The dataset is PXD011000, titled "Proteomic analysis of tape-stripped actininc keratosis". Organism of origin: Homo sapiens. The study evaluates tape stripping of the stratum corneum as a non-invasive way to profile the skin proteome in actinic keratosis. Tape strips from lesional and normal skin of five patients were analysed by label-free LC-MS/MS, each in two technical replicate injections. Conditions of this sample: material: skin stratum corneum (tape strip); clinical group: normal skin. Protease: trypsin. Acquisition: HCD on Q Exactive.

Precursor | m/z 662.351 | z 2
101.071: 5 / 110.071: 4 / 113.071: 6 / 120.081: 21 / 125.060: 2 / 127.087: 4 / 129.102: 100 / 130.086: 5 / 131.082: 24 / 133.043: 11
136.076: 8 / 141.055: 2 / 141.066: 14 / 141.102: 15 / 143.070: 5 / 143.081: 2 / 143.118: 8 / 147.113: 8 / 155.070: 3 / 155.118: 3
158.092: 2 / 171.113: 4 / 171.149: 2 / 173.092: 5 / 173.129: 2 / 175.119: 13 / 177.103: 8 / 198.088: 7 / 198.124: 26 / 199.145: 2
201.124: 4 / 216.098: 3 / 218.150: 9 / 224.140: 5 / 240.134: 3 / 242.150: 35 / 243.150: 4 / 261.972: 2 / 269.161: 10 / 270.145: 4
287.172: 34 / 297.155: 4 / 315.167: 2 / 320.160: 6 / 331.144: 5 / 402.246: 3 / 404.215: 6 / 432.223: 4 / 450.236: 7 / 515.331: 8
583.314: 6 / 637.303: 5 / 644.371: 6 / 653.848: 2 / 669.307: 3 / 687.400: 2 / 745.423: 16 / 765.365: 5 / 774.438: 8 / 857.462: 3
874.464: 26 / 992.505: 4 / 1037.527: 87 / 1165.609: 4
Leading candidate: (+57.02)-TKYETELNLR
Assignment confidence: fair
Observed mass: 1322.687 Da
Annotation:
175.119,y1
402.246,y3
515.331,y4
644.371,y5
745.423,y6
874.464,y7
1037.527,y8
583.314,y9^2
287.172,b2
450.236,b3
158.092,y1-NH3
269.161,b2-H2O
270.145,b2-NH3
432.223,b3-H2O
131.082,a1
136.076,Imm-Y